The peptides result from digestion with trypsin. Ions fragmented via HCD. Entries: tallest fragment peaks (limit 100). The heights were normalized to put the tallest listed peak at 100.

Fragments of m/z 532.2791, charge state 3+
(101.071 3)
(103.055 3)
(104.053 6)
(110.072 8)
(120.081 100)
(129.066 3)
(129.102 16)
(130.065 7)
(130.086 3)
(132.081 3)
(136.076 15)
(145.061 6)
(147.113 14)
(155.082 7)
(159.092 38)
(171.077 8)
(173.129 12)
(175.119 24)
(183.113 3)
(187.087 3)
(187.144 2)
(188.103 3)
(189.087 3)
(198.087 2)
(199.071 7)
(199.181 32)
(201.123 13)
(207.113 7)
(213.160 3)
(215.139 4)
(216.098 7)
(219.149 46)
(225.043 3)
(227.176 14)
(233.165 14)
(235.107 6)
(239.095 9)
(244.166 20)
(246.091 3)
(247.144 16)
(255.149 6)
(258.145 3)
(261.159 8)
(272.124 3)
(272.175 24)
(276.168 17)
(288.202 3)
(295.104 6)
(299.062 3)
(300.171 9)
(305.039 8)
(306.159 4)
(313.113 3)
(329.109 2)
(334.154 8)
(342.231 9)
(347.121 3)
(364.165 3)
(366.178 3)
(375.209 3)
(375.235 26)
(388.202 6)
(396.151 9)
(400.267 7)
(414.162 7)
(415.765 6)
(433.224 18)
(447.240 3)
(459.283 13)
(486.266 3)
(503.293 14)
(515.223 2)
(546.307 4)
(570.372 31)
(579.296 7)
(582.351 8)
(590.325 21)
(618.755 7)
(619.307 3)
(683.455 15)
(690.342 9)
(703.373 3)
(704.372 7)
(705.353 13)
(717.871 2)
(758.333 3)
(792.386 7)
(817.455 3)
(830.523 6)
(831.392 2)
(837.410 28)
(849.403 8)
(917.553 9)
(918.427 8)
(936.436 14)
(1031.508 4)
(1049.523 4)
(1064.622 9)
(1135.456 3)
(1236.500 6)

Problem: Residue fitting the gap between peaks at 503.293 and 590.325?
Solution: The spacing of 87.032 matches serine (S), whose residue mass is 87.032.

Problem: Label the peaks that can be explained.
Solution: 175.119 [y1 +R], 276.168 [y2 +T], 375.235 [y3 +V], 503.293 [y4 +Q], 590.325 [y5 +S], 705.353 [y6 +D], 792.386 [y7 +S], 849.403 [y8 +G], 936.436 [y9 +S], 1049.523 [y10 +L], 247.144 [b2 +VF], 433.224 [b3 +W], 546.307 [b4 +L], 486.266 [y4-NH3], 831.392 [y8-H2O], 918.427 [y9-H2O], 1031.508 [y10-H2O], 219.149 [a2], 258.145 [internal LSG], 347.121 [internal SGSD], 447.240 [internal FWL], 101.071 [Q immonium], 120.081 [F immonium], 159.092 [W immonium]

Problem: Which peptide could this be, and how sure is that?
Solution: VFWLLSGSDSQVTR
Estimated probability: 0.99
Next best: nothing close

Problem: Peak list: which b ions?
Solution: b2, b3 and b4.

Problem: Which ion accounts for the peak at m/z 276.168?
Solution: The ion y2 gives the peak at m/z 276.168; it corresponds to the last 2 residues (TR), charge 1+.

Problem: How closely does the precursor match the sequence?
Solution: Compared with the calculated m/z (532.2790), the error amounts to +0.2 ppm.